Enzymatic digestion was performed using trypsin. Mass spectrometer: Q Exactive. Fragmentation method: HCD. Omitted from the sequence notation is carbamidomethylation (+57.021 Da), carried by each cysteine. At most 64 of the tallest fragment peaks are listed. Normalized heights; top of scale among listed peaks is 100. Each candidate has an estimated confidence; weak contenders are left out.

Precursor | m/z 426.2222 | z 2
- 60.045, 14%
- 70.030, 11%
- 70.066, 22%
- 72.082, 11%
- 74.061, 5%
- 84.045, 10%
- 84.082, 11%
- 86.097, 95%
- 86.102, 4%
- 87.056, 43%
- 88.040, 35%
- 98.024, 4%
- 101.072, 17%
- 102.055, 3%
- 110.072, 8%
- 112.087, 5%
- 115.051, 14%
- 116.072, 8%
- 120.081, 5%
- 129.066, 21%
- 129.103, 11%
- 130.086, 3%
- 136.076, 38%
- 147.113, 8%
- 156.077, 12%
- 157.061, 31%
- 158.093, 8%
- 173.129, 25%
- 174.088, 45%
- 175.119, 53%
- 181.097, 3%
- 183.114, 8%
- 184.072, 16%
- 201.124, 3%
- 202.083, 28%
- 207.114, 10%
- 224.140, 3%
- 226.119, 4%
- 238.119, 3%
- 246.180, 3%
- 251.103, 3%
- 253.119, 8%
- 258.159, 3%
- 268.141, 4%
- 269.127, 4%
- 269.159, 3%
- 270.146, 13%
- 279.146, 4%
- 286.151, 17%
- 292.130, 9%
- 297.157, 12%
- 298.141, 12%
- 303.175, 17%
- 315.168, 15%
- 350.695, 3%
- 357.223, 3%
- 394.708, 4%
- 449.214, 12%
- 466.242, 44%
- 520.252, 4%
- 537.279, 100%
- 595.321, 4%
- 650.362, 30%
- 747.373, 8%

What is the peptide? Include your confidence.
NSLAYQR - 99%

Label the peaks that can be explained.
- 60.045: imm(S)
- 84.045: imm(Q-NH3)
- 86.097: imm(L/I)
- 87.056: a1
- 101.072: imm(Q)
- 112.087: imm(R-NH3)
- 136.076: imm(Y)
- 158.093: y1-NH3
- 173.129: int. SL-CO
- 174.088: a2
- 175.119: y1
- 183.114: int. SL-H2O
- 184.072: b2-H2O
- 201.124: int. SL
- 202.083: b2
- 286.151: y2-NH3
- 292.130: int. YQ
- 297.157: b3-H2O
- 298.141: b3-NH3
- 303.175: y2
- 315.168: b3
- 449.214: y3-NH3
- 466.242: y3
- 520.252: y4-NH3
- 537.279: y4
- 650.362: y5

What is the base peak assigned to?
Assignment for m/z 537.279: y4, i.e. the last 4 residues (AYQR), charge 1+.

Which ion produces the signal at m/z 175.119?
The ion y1 accounts for m/z 175.119: the last residue (R), charge 1+.

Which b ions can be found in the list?
b2 and b3.

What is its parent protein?
Pre-mRNA-splicing factor CWC22 homolog (CWC22, Q9HCG8), residues 150 to 156.